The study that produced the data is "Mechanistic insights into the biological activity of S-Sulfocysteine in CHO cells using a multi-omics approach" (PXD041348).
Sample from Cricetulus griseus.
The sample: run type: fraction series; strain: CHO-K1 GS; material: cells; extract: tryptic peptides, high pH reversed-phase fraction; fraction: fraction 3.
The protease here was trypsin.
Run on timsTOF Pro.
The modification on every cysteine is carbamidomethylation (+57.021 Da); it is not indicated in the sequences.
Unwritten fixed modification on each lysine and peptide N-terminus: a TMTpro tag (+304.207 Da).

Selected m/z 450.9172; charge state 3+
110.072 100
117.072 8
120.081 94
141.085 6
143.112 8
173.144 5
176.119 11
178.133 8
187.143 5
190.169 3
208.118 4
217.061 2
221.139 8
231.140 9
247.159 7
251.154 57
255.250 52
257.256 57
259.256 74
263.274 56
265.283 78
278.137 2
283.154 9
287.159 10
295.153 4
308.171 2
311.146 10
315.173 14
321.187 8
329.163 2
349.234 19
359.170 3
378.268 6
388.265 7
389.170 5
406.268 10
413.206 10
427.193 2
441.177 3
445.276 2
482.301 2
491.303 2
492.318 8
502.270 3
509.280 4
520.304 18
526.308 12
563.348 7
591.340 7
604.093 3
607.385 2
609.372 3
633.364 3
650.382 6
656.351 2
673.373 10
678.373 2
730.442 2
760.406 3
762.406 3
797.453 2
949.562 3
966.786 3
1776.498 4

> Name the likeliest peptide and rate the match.
TNASFTIHR (0.99)

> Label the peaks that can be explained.
mz,ion
526.308,y4
673.373,y5
760.406,y6
520.304,b2
591.340,b3
678.373,b4
295.153,y2-17
509.280,y4-17
656.351,y5-17
378.268,a1
563.348,a3
650.382,a4
110.072,immonium H
120.081,immonium F

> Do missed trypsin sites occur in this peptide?
None present.

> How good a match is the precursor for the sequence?
Taking 450.9198 as the calculated m/z, the error equals -5.8 ppm.

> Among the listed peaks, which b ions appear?
b2, b3 and b4.

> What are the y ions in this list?
y4, y5 and y6.